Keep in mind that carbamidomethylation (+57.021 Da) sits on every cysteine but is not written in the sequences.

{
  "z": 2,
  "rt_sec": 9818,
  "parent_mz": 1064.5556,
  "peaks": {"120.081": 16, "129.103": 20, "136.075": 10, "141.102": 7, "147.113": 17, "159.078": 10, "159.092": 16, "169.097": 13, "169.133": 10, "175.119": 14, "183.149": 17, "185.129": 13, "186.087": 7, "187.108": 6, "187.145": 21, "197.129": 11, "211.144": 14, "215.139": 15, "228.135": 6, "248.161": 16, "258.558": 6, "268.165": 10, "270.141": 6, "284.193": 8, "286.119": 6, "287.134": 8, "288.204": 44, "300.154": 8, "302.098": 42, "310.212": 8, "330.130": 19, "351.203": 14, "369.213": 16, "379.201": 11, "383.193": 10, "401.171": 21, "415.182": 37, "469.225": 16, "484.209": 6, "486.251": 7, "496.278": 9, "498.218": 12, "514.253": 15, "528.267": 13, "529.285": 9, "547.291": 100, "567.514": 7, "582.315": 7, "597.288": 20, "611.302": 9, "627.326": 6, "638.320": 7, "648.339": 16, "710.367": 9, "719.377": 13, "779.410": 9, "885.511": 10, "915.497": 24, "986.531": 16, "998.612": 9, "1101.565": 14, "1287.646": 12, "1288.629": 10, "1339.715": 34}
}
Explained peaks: 129.10 is y1-H2O, 147.11 is y1, 159.09 is immonium W, 187.11 is a2, 248.16 is y2, 268.17 is internal APV, 300.15 is internal DAL, 302.10 is internal DDA, 330.13 is b3, 369.21 is internal PVAT, 379.20 is y3, 383.19 is internal DAPV, 401.17 is b4, 415.18 is internal DDAL, 514.25 is b5, 529.29 is y5-H2O, 547.29 is y5, 648.34 is y6, 710.37 is b7-H2O, 719.38 is y7, 915.50 is y9, 986.53 is y10, 1101.57 is y11, 1287.65 is y12
Top hit: VDDALLTLWDAPVATPAMTK
Certainty: confident, 99%
Could also be: n/a
Precursor mass error: +2.1 ppm
Share of listed intensity explained: 50%
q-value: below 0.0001
Source protein: phosphoenolpyruvate--glycerone phosphotransferase (dhaK, B4EW90)
Location: 335-354
Precursor neutral mass: 2127.097 Da
Residues the ladder does not order: V1-D3, L6-L8, P12-V13, P16-A17

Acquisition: Species in the dataset: Candida albicans and Proteus mirabilis HI4320. Recorded for this sample: strain: HI4320; medium: KBM cell culture medium; treatment: none (unconditioned medium); time: 5 h. The proteins had been digested by trypsin. Source instrument: Q Exactive HF.